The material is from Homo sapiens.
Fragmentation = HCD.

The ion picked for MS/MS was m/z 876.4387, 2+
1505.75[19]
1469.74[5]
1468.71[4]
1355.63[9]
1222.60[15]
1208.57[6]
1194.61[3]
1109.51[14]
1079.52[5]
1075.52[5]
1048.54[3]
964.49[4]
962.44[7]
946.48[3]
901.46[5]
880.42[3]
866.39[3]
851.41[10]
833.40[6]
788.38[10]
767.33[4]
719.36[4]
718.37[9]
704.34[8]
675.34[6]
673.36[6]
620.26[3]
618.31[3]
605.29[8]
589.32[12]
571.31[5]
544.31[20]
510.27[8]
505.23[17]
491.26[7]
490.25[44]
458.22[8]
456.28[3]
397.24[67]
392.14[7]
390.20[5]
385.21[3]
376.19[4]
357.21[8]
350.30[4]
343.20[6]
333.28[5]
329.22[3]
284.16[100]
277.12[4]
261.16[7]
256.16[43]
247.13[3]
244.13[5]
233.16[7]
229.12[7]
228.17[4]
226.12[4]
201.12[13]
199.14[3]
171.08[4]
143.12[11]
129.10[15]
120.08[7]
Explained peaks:
- 120.08: F immonium
- 171.08: b2
- 228.17: VK internal
- 229.12: y2-H2O
- 233.16: LF-CO internal
- 244.13: KD internal
- 247.13: y2
- 256.16: a3
- 261.16: LF internal
- 277.12: FE internal
- 284.16: b3
- 343.20: DVK internal
- 357.21: KDI internal
- 376.19: DIF internal
- 390.20: LFE internal
- 392.14: FED internal
- 397.24: b4
- 456.28: VKDI internal
- 458.22: DVKD internal
- 490.25: y4
- 505.23: LFED internal
- 544.31: b5
- 571.31: y5-H2O
- 589.32: y5
- 673.36: b6
- 704.34: y6
- 788.38: b7
- 833.40: y7-H2O
- 851.41: y7
- 901.46: b8
- 946.48: y8-H2O
- 964.49: y8
- 1048.54: b9
- 1079.52: y9
- 1208.57: y10
- 1355.63: y11
- 1468.71: y12
- 1505.75: b13
Interpretation: (+42.01)-AGILFEDIFDVKDID - 0.99
Monoisotopic mass: 1750.8665 Da
Bond coverage: 11 of 14
Protein match: DNA-directed RNA polymerases I, II, and III subunit RPABC3 (POLR2H, P52434)
Observed mass: 1750.863 Da
Order not fixed by the main ion series: A1-G2, K12-D13, I14-D15